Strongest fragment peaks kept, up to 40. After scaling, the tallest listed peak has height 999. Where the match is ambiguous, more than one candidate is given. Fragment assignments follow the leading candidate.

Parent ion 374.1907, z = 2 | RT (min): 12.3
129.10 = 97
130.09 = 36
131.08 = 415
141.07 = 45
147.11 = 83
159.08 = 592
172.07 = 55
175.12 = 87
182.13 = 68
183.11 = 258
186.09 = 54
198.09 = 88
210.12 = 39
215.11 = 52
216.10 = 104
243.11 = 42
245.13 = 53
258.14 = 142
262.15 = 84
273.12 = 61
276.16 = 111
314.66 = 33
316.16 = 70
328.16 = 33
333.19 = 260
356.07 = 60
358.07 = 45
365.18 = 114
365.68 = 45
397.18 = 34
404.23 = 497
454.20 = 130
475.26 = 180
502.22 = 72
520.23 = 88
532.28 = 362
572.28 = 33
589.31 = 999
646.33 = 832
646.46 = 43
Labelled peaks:
ion	m/z
y6	589.31
b2	159.08
a2	131.08
y5	532.28
y4	475.26
precursor-H2O 2+	365.18
b3	216.10
b3-H2O	198.09
y1	175.12
b4	273.12
a4	245.13
precursor-NH3 2+	365.68
b2-H2O	141.07
y6-NH3	572.28
Proposed sequence: GTGGTAQR
Certainty: very likely
Precursor mass error: -0.4 ppm
Matched intensity: 49%
Organism: Homo sapiens
Measured neutral mass: 746.367 Da

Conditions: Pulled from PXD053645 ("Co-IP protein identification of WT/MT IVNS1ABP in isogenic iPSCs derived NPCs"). Organism(s): Homo sapiens. A new disease with severe neurological deficits and progeria symptoms is caused by IVNS1ABP mutation. Isogenic iPSC lines from patient fibroblasts were differentiated into neural progenitor cells, and IVNS1ABP was immunoprecipitated to identify protein interactors of wild type and mutant IVNS1ABP. IVNS1ABP co-immunoprecipitation from NPC lysates; EasyPep reduction, alkylation, digestion and cleanup; EASY-nLC 1200 C18 nano-LC, 30 min gradient, Orbitrap Exploris 480 positive mode HCD MS/MS; Proteome Discoverer 2.5. Sample conditions: material: iPSC-derived neural progenitor cells; extract: IVNS1ABP antibody co-immunoprecipitation. Protease used: trypsin. Note that fragmentation was by HCD.